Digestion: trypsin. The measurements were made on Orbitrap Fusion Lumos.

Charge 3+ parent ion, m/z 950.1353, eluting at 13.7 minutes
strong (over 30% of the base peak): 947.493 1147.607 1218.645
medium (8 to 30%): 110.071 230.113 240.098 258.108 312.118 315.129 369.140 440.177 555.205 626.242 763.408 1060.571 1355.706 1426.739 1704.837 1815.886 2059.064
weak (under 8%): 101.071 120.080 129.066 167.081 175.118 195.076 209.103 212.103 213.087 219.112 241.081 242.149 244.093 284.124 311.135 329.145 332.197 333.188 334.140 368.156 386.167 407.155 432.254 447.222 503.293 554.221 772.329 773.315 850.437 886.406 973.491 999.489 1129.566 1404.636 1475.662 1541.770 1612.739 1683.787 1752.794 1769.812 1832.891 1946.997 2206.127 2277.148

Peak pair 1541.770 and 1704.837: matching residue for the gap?
The observed gap, 163.067, agrees with the residue mass of tyrosine (Y), 163.063.

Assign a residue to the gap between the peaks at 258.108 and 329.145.
Delta = 71.037; match: alanine (A) (residue mass 71.037).

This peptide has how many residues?
It has 27 residues.

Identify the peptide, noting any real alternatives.
QEAGADAFLIQYDAHASLPSPYAVTGR (very strong)

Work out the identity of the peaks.
y1+ (175.118) | y3+ (333.188) | y4+ (432.254) | y5+ (503.293) | y7+ (763.408) | y8+ (850.437) | y9+ (947.493) | y10+ (1060.571) | y11+ (1147.607) | y12+ (1218.645) | y13+ (1355.706) | y14+ (1426.739) | y15+ (1541.770) | y16+ (1704.837) | y17+ (1832.891) | y18++ (973.491) | y19+ (2059.064) | y20+ (2206.127) | y21+ (2277.148) | b2+ (258.108) | b3+ (329.145) | b4+ (386.167) | b2-H2O+ (240.098) | b2-NH3+ (241.081) | b3-H2O+ (311.135) | b3-NH3+ (312.118) | b4-H2O+ (368.156) | b4-NH3+ (369.140) | b5-NH3+ (440.177) | b6-H2O+ (554.221) | b6-NH3+ (555.205) | b7-NH3+ (626.242) | b8-H2O+ (772.329) | b8-NH3+ (773.315) | b13-H2O+ (1404.636) | b15-H2O+ (1612.739) | b16-H2O+ (1683.787) | a1+ (101.071) | a2+ (230.113) | internal AG (129.066) | internal AH (209.103) | internal AF (219.112) | internal IQ (242.149) | internal GAD (244.093) | internal AGAD (315.129) | internal AFL (332.197) | internal DAF (334.140) | internal QYD (407.155) | internal DAFL (447.222) | imm. H (110.071) | imm. F (120.080)

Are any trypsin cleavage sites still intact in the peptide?
It has none.

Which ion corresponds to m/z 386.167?
At m/z 386.167: b4+, corresponding to the first 4 residues (QEAG), charge 1+.

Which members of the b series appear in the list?
b2, b3 and b4.

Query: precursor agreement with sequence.
By calculation the m/z is 950.1349, which means an error of +0.5 ppm.